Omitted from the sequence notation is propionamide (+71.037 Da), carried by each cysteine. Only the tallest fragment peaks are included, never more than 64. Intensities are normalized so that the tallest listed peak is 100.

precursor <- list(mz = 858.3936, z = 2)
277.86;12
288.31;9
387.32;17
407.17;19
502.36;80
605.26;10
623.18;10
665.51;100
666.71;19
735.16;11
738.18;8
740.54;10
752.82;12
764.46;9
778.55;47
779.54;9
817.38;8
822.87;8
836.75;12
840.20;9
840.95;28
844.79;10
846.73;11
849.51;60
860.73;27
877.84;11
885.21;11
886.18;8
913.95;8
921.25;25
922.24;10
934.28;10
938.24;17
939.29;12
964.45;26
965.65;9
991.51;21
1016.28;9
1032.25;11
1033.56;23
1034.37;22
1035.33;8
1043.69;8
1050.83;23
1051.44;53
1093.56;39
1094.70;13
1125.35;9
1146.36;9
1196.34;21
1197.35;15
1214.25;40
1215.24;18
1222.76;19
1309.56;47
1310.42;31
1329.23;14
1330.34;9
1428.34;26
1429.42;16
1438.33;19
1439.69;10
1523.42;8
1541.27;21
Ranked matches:
* NYESEEDALYDVLR (confidence 99%)
Chemical formula: C74H110N18O29; Calculated mass: 1714.7686 Da; Share of listed intensity explained: 59%; Cleavages seen: 9 of 13; Measured neutral mass: 1714.773 Da
Fragment matches:
  665.51 y5
  502.36 y4
  1051.44 b9
  778.55 y6
  1309.56 y11
  1214.25 b10
  1093.56 y9
  1310.42 y11 13C
  964.45 y8
  921.25 b8-NH3
  1033.56 b9-H2O
  1196.34 b10-H2O
  1222.76 y10
  666.71 y5 13C
  407.17 b3
  1215.24 b10 13C
  387.32 y3
  938.24 b8
  1197.35 b10-H2O 13C
  1094.70 y9 13C
  939.29 b8 13C
  735.16 b6-NH3
  922.24 b8-NH3 13C
  623.18 b5
  605.26 b5-H2O
  288.31 y2
  779.54 y6 13C
  965.65 y8 13C

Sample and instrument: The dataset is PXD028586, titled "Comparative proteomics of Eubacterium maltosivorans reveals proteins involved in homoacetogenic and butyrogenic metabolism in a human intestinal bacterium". This one is from Eubacterium maltosivorans. Experimental condition: material: cells; time: late exponential phase. Enzyme: trypsin. Setup: LTQ Orbitrap, CID. MS2 resolution: low (0.5 m/z tolerance).